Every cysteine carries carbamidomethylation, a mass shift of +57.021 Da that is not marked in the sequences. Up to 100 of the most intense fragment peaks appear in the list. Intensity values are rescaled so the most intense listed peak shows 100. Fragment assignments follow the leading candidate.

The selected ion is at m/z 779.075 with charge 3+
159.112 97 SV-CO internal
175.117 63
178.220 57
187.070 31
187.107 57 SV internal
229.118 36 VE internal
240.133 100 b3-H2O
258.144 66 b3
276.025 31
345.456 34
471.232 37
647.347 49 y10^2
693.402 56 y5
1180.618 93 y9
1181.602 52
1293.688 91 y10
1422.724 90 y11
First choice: GISVQSELVEIMENIKYNRL (strong)
Modified residues: none
Chemical formula: C102H171N27O33S
Share of listed intensity explained: 71%
Bonds covered: 5 of 19
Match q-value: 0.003
Protein: Thioredoxin family protein (Fjoh_0571, A5FMG8)
Location: 186-205
Organism: Flavobacterium johnsoniae
Precursor neutral mass: 2334.203 Da
Order taken from the database: G1-S3, V4-V9, M12-I15, K16-L20

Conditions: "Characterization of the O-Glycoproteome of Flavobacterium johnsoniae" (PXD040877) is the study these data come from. The sample under study is from Flavobacterium johnsoniae UW101. The sample: strain: UW101; material: soluble fraction; extract: SDS-PAGE gel bands, trypsin digest. The peptides come from proteins digested with trypsin. The experiment used Orbitrap Fusion Lumos as its mass spectrometer.